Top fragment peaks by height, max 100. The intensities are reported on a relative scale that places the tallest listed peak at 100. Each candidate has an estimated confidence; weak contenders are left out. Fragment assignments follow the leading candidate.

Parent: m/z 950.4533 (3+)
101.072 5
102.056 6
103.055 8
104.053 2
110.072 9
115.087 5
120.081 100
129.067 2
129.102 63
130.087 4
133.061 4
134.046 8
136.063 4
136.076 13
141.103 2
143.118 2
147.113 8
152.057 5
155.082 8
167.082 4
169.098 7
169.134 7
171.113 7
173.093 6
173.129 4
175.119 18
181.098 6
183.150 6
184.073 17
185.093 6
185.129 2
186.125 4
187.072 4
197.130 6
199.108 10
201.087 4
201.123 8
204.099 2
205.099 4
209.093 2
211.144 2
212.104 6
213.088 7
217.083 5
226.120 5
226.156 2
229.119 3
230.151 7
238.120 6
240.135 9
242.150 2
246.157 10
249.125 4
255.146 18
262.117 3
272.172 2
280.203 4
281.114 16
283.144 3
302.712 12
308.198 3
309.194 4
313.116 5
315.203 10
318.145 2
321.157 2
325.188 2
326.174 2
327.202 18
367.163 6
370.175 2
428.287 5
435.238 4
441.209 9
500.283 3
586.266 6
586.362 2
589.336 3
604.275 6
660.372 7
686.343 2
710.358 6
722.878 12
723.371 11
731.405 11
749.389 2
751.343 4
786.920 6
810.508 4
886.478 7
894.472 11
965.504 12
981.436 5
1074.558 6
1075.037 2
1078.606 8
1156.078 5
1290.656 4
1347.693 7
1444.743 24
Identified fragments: 175.119 y1 +R, 246.157 y2 +A, 589.336 y5 +ITE, 660.372 y6 +A, 731.405 y7 +A, 894.472 y8 +Y, 965.504 y9 +A, 1078.606 y10 +L, 1290.656 y12 +PD, 1347.693 y13 +G, 1444.743 y14 +P, 722.878 y14²⁺, 786.920 y15²⁺ +K, 1074.558 y20²⁺, 1156.078 y21²⁺ +Y, 187.072 b2 +AD, 313.116 b4-H3PO4, 441.209 b5-H3PO4, 604.275 b6-H3PO4, 751.343 b7-H3PO4, 981.436 b9-H3PO4, 309.194 internal PTK-H2O, 326.174 internal PDL, 327.202 internal PTK, 367.163 internal PGPD, 102.056 immonium E, 120.081 immonium F, 136.076 immonium Y
Best hit: ADS[Phospho]GKYFTEPTKPGPDLAYAAITEAR, 99%
Error: +2.1 ppm | Share of listed intensity explained: 42% | Bonds covered: 15 of 25 | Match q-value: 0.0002 | Protein: Protein kinase domain-containing protein (NCU05260, V5IQQ2) | Order taken from the database: A1-D2, S3-K5, F7-T11, P15-D16, I22-E24

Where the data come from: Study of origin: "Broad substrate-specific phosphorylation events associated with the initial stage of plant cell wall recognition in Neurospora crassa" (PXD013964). Species sampled: Neurospora crassa. Experimental condition: strain: FGSC 2489; genotype: wild type; medium: Vogel's salts, pre-grown on 2% sucrose; treatment: glucomannodextrins; dose: 2 mM; time: 2 minute; extract: IMAC phosphopeptide enrichment. The proteins had been digested by trypsin. The instrument used was Q Exactive.